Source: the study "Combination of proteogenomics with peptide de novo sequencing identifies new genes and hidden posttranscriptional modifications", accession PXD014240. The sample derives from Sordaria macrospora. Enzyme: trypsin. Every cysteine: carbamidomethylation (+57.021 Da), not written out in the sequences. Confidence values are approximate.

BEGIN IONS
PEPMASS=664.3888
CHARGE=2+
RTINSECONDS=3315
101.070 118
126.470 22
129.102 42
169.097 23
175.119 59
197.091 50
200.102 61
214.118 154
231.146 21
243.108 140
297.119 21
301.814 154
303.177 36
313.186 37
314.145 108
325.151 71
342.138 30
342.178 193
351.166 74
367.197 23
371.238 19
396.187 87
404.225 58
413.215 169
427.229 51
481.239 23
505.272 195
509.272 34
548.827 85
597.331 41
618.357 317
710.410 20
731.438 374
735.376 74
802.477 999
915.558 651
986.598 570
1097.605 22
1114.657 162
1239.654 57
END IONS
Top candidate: VNQAIALLTTGAR (firm, 99%)
Modifications: none
Mass error: +0.8 ppm
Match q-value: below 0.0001
Species: Sordaria macrospora
Precursor neutral mass: 1326.763 Da
Order not fixed by the main ion series: V1-N2, G11-A12
What each peak is:
101.070: Q immonium
175.119: y1
197.091: b2-NH3
200.102: int QA
214.118: b2
243.108: int NQ
303.177: y3
313.186: int QAI
314.145: int NQA
325.151: b3-NH3
342.178: b3
396.187: b4-NH3
404.225: y4
413.215: b4
427.229: int NQAI
505.272: y5
509.272: b5-NH3
548.827: y11-H2O++
597.331: b6
618.357: y6
731.438: y7
802.477: y8
915.558: y9
986.598: y10
1114.657: y11